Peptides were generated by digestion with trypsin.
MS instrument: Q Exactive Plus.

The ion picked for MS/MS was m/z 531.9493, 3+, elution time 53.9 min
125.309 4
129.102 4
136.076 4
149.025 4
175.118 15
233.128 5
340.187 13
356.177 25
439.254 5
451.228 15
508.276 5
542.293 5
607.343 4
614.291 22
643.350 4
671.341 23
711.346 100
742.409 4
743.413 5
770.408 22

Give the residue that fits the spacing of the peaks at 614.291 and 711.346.
Taking the difference yields 97.055, in agreement with proline (P), residue mass 97.053.

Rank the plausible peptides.
* YPAPLEVLPYFER (0.99)

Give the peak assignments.
136.076 -> imm(Y); 175.118 -> y1; 233.128 -> a2; 340.187 -> int(PLE); 356.177 -> y5++; 439.254 -> int(PLEV); 451.228 -> y3; 508.276 -> int(PAPLE); 542.293 -> b5; 607.343 -> int(PAPLEV); 614.291 -> y4; 671.341 -> b6; 711.346 -> y5; 742.409 -> a7; 770.408 -> b7

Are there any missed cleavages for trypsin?
None were missed.

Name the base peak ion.
For m/z 711.346, the assignment is y5: the last 5 residues (PYFER), charge 1+.